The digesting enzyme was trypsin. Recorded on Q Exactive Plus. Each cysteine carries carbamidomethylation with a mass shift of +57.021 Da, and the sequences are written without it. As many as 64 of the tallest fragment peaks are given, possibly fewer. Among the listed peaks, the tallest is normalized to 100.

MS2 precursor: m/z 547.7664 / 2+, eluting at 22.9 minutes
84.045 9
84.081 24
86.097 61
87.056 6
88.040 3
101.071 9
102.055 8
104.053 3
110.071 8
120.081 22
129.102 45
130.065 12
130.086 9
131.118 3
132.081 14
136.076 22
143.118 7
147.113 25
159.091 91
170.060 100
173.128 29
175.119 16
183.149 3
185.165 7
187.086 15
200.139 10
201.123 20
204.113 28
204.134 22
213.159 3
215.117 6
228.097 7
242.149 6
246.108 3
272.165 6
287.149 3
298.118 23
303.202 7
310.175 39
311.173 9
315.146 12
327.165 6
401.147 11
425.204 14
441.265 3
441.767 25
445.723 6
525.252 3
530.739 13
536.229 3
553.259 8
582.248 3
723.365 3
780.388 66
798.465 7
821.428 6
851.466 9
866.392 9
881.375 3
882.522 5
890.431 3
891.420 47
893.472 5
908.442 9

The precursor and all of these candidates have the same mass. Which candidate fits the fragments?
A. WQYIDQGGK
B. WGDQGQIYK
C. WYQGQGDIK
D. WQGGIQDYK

Option: D; peptide: WQGGIQDYK.

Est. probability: 0.99
Annotation: 84.045 -> immonium Q-NH3, 84.081 -> immonium K-NH3, 86.097 -> immonium L/I, 88.040 -> immonium D, 101.071 -> immonium Q, 129.102 -> y1-H2O, 130.086 -> y1-NH3, 136.076 -> immonium Y, 147.113 -> y1, 159.091 -> immonium W, 242.149 -> IQ internal, 287.149 -> a2, 298.118 -> b2-NH3, 310.175 -> y2, 315.146 -> b2, 425.204 -> y3, 445.723 -> y8-H2O²⁺, 536.229 -> y4-NH3, 553.259 -> y4, 723.365 -> y6, 780.388 -> y7, 890.431 -> y8-H2O, 891.420 -> y8-NH3, 908.442 -> y8